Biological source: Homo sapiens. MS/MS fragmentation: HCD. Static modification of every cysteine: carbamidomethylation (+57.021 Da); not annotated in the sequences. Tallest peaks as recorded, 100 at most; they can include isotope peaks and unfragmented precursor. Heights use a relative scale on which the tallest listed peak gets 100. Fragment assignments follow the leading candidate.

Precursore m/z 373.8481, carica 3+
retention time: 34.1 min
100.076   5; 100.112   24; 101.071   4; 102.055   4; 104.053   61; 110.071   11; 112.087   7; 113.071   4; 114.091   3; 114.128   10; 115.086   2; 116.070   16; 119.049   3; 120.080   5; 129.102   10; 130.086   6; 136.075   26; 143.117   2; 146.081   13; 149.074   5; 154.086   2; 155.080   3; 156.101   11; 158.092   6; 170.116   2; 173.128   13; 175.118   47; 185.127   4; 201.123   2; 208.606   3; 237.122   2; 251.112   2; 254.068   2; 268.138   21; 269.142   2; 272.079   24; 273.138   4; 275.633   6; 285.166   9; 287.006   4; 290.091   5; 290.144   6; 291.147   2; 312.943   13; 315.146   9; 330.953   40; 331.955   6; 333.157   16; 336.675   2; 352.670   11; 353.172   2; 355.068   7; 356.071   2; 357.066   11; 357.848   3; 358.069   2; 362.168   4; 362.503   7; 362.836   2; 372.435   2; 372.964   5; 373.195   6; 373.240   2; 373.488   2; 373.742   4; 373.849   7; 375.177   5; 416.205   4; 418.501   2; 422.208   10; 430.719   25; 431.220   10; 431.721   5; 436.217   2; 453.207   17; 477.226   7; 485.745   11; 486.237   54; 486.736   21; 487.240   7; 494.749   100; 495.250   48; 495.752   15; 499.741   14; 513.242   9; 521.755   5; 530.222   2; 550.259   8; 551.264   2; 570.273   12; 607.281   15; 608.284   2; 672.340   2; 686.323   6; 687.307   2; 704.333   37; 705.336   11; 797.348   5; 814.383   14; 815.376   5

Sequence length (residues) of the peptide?
Length: 9 residues.

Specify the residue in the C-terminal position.
Arginine (R)

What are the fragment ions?
175.118: y1
290.144: y2
453.207: y3
550.259: y4
275.633: y4^2
607.281: y5
704.333: y6
352.670: y6^2
430.719: y7^2
494.749: y8^2
416.205: b3
208.606: b3^2
570.273: b5
158.092: y1-NH3
686.323: y6-H2O
687.307: y6-NH3
422.208: y7-NH3^2
485.745: y8-H2O^2
486.237: y8-NH3^2
373.849: precursor^3
155.080: int(PG)
285.166: int(QR)
530.222: int(PGPYD)
101.071: imm Q
104.053: imm M
112.087: imm R-NH3
136.075: imm Y
291.147: y2 M+1
353.172: y6^2 M+1
431.220: y7^2 M+1
431.721: y7^2 M+2
486.736: y8-NH3^2 M+1
487.240: y8-NH3^2 M+2
495.250: y8^2 M+1
495.752: y8^2 M+2
551.264: y4 M+1
608.284: y5 M+1
705.336: y6 M+1

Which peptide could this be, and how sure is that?
MQRPGPYDR
Probability: 99%

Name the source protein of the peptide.
Heterogeneous nuclear ribonucleoprotein H (HNRNPH1, P31943), residues 204 to 212; number of other genes with the same peptide: 1.